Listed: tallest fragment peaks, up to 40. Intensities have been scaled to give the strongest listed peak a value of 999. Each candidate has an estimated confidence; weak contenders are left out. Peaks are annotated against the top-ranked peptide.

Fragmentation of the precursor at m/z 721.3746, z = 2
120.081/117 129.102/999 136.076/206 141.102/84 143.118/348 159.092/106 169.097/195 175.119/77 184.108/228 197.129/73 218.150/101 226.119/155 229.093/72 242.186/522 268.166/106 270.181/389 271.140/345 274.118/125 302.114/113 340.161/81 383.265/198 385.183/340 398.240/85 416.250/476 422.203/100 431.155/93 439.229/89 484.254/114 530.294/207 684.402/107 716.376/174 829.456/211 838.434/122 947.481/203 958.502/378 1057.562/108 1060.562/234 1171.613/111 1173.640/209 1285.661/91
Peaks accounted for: y2 218.150, y4 416.250, y5 530.294, y6 716.376, y7 829.456, y8 958.502, y9 1057.562, y10 1171.613, y11 1285.661, b2 271.140, b3 385.183, b4 484.254, y4-H2O 398.240, a1 129.102, int NN 229.093, W immonium 159.092
Putative IDs:
* (cam)-VNNVELWNPTAK (confidence 90%)
Modifications: carbamidomethylation on the N-terminus | Elemental formula: C64H100N18O20 | Bonds covered: 9 of 11 | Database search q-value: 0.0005 | Measured neutral mass: 1440.735 Da

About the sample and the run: The sample was sourced from Verticillium dahliae JR2. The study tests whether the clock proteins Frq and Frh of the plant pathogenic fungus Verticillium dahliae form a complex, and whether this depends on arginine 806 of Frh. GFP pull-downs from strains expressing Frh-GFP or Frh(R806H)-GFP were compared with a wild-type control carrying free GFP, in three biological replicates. The sample: strain: JR2; material: mycelium; medium: simulated xylem medium; time: 2 days; extract: GFP pull-down eluate. The proteins underwent trypsin digestion. Tandem mass spectra were obtained on Q Exactive HF. These are deconvoluted peaks, so an ion of higher charge, the precursor included, can appear at its 1+ m/z.